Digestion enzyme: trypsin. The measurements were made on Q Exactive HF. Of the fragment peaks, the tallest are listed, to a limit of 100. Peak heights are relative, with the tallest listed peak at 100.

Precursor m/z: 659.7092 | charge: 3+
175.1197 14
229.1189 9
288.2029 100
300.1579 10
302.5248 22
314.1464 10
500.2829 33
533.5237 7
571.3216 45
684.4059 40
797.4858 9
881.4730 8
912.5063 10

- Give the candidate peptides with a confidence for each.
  {"NAQLQALAAALDILAPDLR": "99%"}

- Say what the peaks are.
  y1 at 175.1197; y2 at 288.2029; y4 at 500.2829; y5 at 571.3216; y6 at 684.4059; y7 at 797.4858; y8 at 912.5063; b3 at 314.1464; b9 at 881.4730; int(LD) at 229.1189; int(ALD) at 300.1579

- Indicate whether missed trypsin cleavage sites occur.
  There are none.

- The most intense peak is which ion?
  The peak at m/z 288.2029 is y2: the last 2 residues (LR), charge 1+.